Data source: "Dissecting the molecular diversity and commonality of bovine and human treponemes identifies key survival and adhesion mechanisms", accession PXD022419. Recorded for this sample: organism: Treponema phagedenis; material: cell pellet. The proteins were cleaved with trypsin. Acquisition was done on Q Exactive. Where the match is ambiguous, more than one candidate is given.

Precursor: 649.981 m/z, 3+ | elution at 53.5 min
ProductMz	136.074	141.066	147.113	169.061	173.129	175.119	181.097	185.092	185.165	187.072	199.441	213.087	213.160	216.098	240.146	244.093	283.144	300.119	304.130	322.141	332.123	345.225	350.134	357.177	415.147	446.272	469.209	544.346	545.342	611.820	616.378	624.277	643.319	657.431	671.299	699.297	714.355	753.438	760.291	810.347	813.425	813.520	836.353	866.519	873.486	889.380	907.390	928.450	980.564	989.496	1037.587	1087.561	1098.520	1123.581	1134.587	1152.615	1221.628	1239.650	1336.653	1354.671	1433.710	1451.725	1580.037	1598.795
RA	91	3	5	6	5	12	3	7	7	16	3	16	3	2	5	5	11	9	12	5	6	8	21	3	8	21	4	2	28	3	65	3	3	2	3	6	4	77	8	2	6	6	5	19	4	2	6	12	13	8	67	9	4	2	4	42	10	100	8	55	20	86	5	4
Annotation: y1 at 175.119; y3 at 345.225; y4 at 446.272; y5 at 545.342; y6 at 616.378; y7 at 753.438; y8 at 866.519; y9 at 980.564; y10 at 1037.587; y11 at 1152.615; y12 at 1239.650; y13 at 1354.671; y14 at 1451.725; y15 at 1598.795; b2 at 187.072; b3 at 350.134; y12-H2O at 1221.628; y12-NH3++ at 611.820; y13-H2O at 1336.653; y14-H2O at 1433.710; b2-H2O at 169.061; b3-H2O at 332.123; a3 at 322.141; int PD-CO at 185.092; int PD at 213.087; int PDS at 300.119; int PDSN[Deamidated] at 415.147; immonium Y at 136.074
Rank 1: EGYFPDSN[Deamidated]GNLHAVTGLR
Reliability: 98%
Next best: n/a
Modifications: deamidation on N8 | Elemental formula: C85H126N24O29 | Theoretical neutral mass: 1946.9123 Da | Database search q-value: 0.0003 | Source protein: TonB-dependent receptor (FUT82_15530, A0A0B7H0L8) | Location: 488-505 | Neutral mass: 1946.921 Da | Order not shown by the fragments: E1-G2, G16-L17